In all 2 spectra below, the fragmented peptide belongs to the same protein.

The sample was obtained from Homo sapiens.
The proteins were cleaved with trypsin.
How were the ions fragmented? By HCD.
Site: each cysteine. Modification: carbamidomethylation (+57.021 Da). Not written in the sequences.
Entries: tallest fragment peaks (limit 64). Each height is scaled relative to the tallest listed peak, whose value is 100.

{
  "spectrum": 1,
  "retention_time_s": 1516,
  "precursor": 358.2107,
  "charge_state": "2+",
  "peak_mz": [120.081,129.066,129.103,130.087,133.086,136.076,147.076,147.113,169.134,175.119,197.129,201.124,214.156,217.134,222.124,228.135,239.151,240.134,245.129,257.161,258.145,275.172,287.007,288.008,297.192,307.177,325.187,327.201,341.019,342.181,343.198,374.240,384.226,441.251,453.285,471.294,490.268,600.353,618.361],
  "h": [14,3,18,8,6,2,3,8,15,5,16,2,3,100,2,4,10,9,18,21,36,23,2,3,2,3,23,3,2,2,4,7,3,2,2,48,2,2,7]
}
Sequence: PFPVQK (confident, 99%)
Assigned peaks: a2 217.134 | y4 471.294 | y2-NH3 258.145 | y2 275.172 | internal PVQ 325.187 | y2-H2O 257.161 | b2 245.129 | y1-H2O 129.103 | internal PV 197.129 | internal PV-CO 169.134 | immonium F 120.081 | y1-NH3 130.087 | y1 147.113 | y3 374.240 | y5 618.361 | internal VQ 228.135 | b3 342.181 | b4 441.251 | y4-H2O 453.285

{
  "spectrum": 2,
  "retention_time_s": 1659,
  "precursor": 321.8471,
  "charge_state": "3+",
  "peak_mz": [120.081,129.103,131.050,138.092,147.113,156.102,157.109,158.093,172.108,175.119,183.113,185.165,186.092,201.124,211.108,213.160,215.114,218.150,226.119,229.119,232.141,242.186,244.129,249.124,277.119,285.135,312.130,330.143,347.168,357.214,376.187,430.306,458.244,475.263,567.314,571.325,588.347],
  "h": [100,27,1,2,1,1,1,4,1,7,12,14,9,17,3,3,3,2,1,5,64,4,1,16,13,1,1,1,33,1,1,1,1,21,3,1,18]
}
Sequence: FEVLKDGR (confident, 99%)
Assigned peaks: immonium F 120.081 | y2 232.141 | y3 347.168 | y4 475.263 | y5 588.347 | internal EV-CO 201.124 | a2 249.124 | internal VL-CO 185.165 | b2 277.119 | y1 175.119 | internal EV 229.119 | internal LK 242.186 | y1-NH3 158.093 | internal EV-H2O 211.108 | internal VL 213.160 | y2-NH3 215.114 | y3-NH3 330.143 | y5-NH3 571.325 | y1-H2O 157.109 | b3 376.187 | internal KD 244.129 | internal LKD 357.214

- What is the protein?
  Pantetheine hydrolase VNN2 (VNN2, O95498).

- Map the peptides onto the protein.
  PFPVQK (329-334), FEVLKDGR (456-463).

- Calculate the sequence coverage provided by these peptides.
  Of the 520 residues in the protein, the peptides cover 14, or 3%.